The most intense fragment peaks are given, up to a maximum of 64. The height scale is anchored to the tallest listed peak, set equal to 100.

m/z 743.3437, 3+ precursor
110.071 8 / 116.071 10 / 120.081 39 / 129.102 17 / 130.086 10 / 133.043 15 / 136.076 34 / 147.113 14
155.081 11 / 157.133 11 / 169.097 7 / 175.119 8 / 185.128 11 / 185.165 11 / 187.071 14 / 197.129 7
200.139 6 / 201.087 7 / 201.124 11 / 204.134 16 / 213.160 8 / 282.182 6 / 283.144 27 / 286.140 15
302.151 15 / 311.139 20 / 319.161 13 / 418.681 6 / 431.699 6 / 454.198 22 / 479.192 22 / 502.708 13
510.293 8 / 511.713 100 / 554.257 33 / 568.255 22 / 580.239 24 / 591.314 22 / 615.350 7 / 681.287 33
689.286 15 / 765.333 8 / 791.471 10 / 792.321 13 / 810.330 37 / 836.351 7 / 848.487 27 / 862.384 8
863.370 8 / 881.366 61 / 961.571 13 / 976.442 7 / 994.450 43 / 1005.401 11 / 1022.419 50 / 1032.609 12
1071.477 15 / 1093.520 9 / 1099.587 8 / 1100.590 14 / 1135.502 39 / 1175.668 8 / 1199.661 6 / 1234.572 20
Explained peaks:
mz,ion
147.113,y1 +K
204.134,y2 +G
319.161,y3 +D
479.192,y4 +C[Carbamidomethyl]
580.239,y5 +T
681.287,y6 +T
810.330,y7 +E
881.366,y8 +A
994.450,y9 +L
1093.520,y10 +V
689.286,b5
836.351,b6 +F
418.681,b6(2+)
454.198,b7(2+) +A
1022.419,b8 +D
511.713,b8(2+)
1135.502,b9 +I
568.255,b9(2+)
1234.572,b10 +V
129.102,y1-H2O
130.086,y1-NH3
792.321,y7-H2O
976.442,y9-H2O
502.708,b8-H2O(2+)
133.043,a1
157.133,LA-CO internal
185.128,LA internal
185.165,IV-CO internal
187.071,AD internal
201.087,AE internal
213.160,IV internal
110.071,imm(H)
120.081,imm(F)
Top candidate: C[Carbamidomethyl]PFFHFADIVLAETTC[Carbamidomethyl]DGK (confident, 99%)
Modified residues: carbamidomethylation on C1 and carbamidomethylation on C16 | Formula: C100H146N24O30S2 | Calculated monoisotopic mass: 2227.0078 Da | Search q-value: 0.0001 | Protein match: 2-hydroxyacyl-CoA dehydratase (GQ588_12615, A0A857DJ96) | Taxon: Dehalobacter restrictus

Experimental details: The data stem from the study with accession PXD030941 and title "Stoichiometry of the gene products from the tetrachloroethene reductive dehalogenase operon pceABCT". The sample originates from Dehalobacter restrictus. Cell-free extracts and soluble and membrane fractions from cultures grown on H2 with tetrachloroethene were analysed by discovery shotgun proteomics. These runs guided peptide selection for a targeted, heavy-peptide quantification. Protease: trypsin. Fragmentation was carried out by HCD, with Orbitrap Exploris 480 as the instrument.